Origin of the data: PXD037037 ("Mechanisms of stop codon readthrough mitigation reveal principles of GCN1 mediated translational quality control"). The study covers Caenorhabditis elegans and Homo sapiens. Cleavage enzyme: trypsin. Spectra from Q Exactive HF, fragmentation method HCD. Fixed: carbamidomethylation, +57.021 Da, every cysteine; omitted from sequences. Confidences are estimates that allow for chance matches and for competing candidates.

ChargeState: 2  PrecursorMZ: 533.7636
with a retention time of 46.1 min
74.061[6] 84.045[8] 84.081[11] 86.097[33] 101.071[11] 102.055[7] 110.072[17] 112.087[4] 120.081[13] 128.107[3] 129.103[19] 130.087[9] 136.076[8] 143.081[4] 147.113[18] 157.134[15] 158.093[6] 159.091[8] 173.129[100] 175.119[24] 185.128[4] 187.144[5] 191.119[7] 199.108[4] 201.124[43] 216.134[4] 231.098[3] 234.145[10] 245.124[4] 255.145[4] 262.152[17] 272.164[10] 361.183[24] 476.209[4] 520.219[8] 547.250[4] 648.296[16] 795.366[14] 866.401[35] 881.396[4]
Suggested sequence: TVAFTADGER (prob. 0.99)
Elemental formula: C45H71N13O17
Monoisotopic mass: 1065.5091 Da
Mass error: +3.3 ppm
Cleavages seen: 7 of 9
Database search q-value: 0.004
Taxon: Caenorhabditis elegans
Peptide ends: one end was not made by the enzyme
Peak annotations:
  175.119 y1
  361.183 y3
  476.209 y4
  547.250 y5
  648.296 y6
  795.366 y7
  866.401 y8
  201.124 b2
  272.164 b3
  158.093 y1-NH3
  74.061 a1
  173.129 a2
  84.045 imm E-H2O
  102.055 imm E
  112.087 imm R-NH3
  120.081 imm F